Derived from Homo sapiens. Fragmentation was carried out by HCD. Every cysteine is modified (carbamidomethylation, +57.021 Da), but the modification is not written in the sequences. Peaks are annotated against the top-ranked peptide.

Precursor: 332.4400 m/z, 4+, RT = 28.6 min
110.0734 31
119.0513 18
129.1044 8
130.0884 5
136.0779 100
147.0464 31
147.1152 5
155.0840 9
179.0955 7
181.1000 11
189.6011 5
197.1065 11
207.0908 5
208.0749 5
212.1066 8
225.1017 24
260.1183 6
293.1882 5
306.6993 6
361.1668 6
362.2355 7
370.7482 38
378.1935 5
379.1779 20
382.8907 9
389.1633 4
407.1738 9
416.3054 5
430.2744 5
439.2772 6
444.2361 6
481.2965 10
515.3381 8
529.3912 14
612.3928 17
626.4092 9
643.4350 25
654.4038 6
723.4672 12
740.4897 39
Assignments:
416.31  y3
529.39  y4
643.44  y5
740.49  y6
370.75  y6 2+
439.28  y7 2+
293.19  y7 3+
626.41  y5-NH3
723.47  y6-NH3
362.24  y6-NH3 2+
197.11  internal SH-CO
207.09  internal SH-H2O
212.11  internal PN
225.10  internal SH
481.30  internal PNLR
110.07  immonium H
136.08  immonium Y
Candidates:
1. YQASHPNLRKL [0.99]
Mods: none
Calculated mass: 1325.7204 Da
Error: +7.9 ppm
Cleavages seen: 5 of 10
Source protein: Synaptosomal-associated protein 29 (SNAP29, O95721)
Position in protein: 160-170
Stretches of unproven order: Y1-S4, R9-L11